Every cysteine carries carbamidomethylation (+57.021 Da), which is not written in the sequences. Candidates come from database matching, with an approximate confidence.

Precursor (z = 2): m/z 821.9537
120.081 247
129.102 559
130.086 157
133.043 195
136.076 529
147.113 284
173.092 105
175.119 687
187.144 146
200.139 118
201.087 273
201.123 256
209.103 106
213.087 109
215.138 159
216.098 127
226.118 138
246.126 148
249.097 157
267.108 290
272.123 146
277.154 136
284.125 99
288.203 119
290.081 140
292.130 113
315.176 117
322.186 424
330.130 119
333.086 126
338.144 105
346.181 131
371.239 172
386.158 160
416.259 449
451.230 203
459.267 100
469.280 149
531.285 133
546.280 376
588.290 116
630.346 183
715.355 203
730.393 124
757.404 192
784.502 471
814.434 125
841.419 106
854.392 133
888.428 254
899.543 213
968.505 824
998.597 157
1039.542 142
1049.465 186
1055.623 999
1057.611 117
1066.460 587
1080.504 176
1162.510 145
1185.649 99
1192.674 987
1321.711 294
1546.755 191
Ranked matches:
- IAHEHGVDLVIIGNR - secure, 99%
Modifications: none
Calculated mass: 1641.8951 Da
Precursor error: -1.4 ppm
Explained intensity: 33%
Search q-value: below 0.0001
Protein: Universal stress protein G, putative (G4LZI3)
Residues the ladder does not order: I1-H3, L9-I11, G13-N14
Interpreted peaks: y_1 (175.119); int. GVD (272.123); b_3 (322.186); int. AHE (338.144); y_3 (346.181); b_4 (451.230); y_4 (459.267); b_5 (588.290); y_7 (784.502); y_8 (899.543); y_9 (998.597); y_10 (1055.623); y_11 (1192.674); y_12 (1321.711)

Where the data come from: The sample was prepared from Schistosoma mansoni. Sample conditions: material: male head; time: adult, 45 days after mouse infection; sex: male. Protein digestion was performed with trypsin.